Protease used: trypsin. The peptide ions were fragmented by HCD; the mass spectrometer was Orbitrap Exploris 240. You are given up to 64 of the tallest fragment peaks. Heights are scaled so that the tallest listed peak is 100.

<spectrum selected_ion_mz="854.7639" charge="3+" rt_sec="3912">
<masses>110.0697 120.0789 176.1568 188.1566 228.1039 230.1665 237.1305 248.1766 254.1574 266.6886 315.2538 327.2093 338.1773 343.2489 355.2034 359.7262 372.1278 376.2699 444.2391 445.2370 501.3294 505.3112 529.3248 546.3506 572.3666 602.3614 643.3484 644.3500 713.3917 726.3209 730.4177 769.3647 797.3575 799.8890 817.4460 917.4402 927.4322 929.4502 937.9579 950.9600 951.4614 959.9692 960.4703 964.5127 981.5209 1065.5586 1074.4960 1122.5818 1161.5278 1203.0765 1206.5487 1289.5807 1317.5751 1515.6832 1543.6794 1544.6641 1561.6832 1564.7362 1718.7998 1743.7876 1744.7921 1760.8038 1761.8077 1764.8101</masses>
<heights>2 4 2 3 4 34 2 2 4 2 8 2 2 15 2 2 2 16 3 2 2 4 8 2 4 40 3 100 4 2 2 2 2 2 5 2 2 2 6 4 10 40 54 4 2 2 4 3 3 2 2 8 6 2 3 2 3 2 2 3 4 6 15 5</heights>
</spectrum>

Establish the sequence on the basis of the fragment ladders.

With a charge of 3+, the precursor at m/z 854.7639 amounts to 2561.270 Da as a neutral molecule.

The y series goes from the C-terminus, and its starting value is water plus a proton (19.018):
y1 376.2699: +357.2521 = K(+229.16)
y2 505.3112: +129.0413 = E
y3 602.3614: +97.0502 = P
y4 730.4177: +128.0563 = Q
y5 817.4460: +87.0283 = S
y6 964.5127: +147.0667 = F
y7 1065.5586: +101.0459 = T
y8 1122.5818: +57.0232 = G
y ion 1564.7362: +442.1544 = an unassigned stretch
From the last y ion to the whole peptide (MH+): 997.54 = an unassigned stretch

b ladder, starting at 1.007 for a proton, read from the N-terminus:
b1 343.2489: +342.2416 = L/I with the terminal +229.16
b2 529.3248: +186.0759 = W
b3 644.3500: +115.0252 = D

Between the cleavages of b 644.3500 and y 1564.7362, by the precursor mass: 354.20 = an unassigned stretch

The steps fix (+229.16)-LWD{354.20}{442.1544}GTFSQPEK(+229.16), where a mass stands for residues that they leave open. L = Leu or Ile.

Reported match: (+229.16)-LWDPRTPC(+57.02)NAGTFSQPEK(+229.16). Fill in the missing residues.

Gap 354.20 -> PRT (354.202)
Gap 442.1544 -> PC(+57.02)NA (442.163)
Total: 2561.310 Da calculated, 2561.270 Da from the precursor.

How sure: 0.99
Ions assigned: 644.35 = b3 | 960.47 = y15²⁺ 13C | 959.97 = y15²⁺ | 602.36 = y3 | 230.17 = tag ion | 376.27 = y1 | 343.25 = b1 | 951.46 = y15-NH3²⁺ | 315.25 = a1 | 529.32 = b2 | 817.45 = y5 | 254.16 = int(PR) | 950.96 = y15-H2O²⁺ | 505.31 = y2 | 120.08 = F immonium | 713.39 = y4-NH3 | 964.51 = y6 | 1122.58 = y8 | 981.52 = b6-NH3 | 726.32 = int(PRTPC(+57.02)N) | 730.42 = y4 | 355.20 = int(PRT) | 501.33 = a2 | 372.13 = int(PC(+57.02)N) | 799.89 = b12²⁺ | 1564.74 = y12 | 1065.56 = y7